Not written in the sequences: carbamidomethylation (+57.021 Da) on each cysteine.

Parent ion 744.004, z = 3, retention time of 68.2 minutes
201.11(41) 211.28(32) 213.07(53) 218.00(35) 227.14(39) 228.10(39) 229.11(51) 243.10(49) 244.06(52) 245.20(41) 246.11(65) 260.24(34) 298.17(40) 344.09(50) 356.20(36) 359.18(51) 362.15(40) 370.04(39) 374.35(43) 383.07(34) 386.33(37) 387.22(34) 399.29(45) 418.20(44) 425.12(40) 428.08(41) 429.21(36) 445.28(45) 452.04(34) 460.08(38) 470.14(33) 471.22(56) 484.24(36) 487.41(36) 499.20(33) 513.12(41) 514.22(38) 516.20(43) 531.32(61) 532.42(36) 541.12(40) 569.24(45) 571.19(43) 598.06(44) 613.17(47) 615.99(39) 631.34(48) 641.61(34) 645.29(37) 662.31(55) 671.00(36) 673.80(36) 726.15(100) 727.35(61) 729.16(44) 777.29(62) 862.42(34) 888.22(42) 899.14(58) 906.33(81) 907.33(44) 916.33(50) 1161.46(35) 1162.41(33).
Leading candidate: GFGGAVCTFDQALEDMLQDR (confidence 0.90)
Calculated monoisotopic mass: 2228.9831 Da; Matched intensity: 14%; Backbone bonds with an ion: 6 of 19; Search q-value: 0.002; Source protein: HTH-type transcriptional repressor CutR (cutR, P94433); Protein's organism: Bacillus subtilis; Neutral mass: 2228.990 Da; Stretches of unproven order: G1-Q11, A12-L13, Q18-R20
Fragment assignments:
* 418.20 = y3
* 531.32 = y4
* 571.19 = b11^2
* 662.31 = y5
* 777.29 = y6
* 906.33 = y7
* 907.33 = y7+i

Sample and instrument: Taxon: Bacillus subtilis subsp. subtilis NCIB 3610 = ATCC 6051 = DSM 10. Sample conditions: strain: NCIB 3610; material: pellicle biofilm cells; time: 32 h. Digestion: trypsin. MS/MS fragmentation: HCD. Fragment masses are of low resolution, good to about 0.5 m/z.